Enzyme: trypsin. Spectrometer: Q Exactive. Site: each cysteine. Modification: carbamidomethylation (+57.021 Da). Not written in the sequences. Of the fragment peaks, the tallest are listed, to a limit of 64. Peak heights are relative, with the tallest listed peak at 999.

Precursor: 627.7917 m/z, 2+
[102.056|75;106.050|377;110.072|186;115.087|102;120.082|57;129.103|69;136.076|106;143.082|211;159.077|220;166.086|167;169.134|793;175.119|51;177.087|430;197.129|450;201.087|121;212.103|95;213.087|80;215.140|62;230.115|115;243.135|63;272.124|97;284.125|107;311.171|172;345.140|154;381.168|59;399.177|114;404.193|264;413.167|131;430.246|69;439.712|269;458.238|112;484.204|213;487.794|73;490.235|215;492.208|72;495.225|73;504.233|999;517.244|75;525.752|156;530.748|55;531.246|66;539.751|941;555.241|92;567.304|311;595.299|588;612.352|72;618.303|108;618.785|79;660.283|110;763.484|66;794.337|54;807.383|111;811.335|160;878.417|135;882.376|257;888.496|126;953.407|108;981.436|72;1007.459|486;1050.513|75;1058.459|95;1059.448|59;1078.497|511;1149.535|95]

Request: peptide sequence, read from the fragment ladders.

Precursor m/z 627.7917, charge 2+, neutral mass 1253.569 Da.

With water plus a proton (19.018) as the starting point, the y ladder from the C-terminus reads:
y1 106.050: +87.032 = S
y2 177.087: +71.037 = A
y(n) 660.283: +483.196 = an unassigned stretch
y(n) 1058.459: +398.176 = an unassigned stretch
Gap between the last y ion and the whole peptide (MH+): 196.12 = tentatively P + V, order unknown

b ions, from the N-terminus, starting at a proton (1.007):
b2 197.129: +196.122 = tentatively P + V, order unknown
b3 311.171: +114.042 = N
b4 458.238: +147.067 = F
b5 595.299: +137.061 = H
b7 807.383: +212.084 = tentatively D + P, order unknown
b8 878.417: +71.034 = A
b9 1007.459: +129.042 = E
b10 1078.497: +71.038 = A
b11 1149.535: +71.038 = A
Taking water and the last b ion from MH+ leaves 87.03 = S

These singly charged ions give only part of the sequence: [196.122]NFH[212.084]AEAAS.

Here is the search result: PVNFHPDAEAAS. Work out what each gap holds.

The gap of 196.122 is PV, calculated 196.121.
The gap of 212.084 is PD, calculated 212.080.
Calculated mass 1253.568 Da; observed 1253.569 Da.

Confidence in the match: 0.99
Assigned peaks:
504.23	b9^2+
539.75	b10^2+
169.13	a2
595.30	b5
1078.50	b10
1007.46	b9
197.13	b2
177.09	y2
106.05	y1
567.30	a5
439.71	b8^2+
404.19	b7^2+
159.08	y2-H2O
484.20	internal PDAEA
143.08	internal AA
110.07	immonium H
311.17	b3
878.42	b8
413.17	internal PDAE
201.09	internal AE
230.12	y3-H2O
399.18	y8^2+
458.24	b4
807.38	b7
660.28	y7
284.13	internal PDA
115.09	internal AA-CO
272.12	internal AEA
1058.46	y10
1149.54	b11
555.24	internal PDAEAA
213.09	internal PD
618.79	p-H2O^2+
102.06	immonium E
495.23	b9-H2O^2+
430.25	a4
531.25	b10-H2O^2+ M+1
120.08	immonium F
530.75	b10-H2O^2+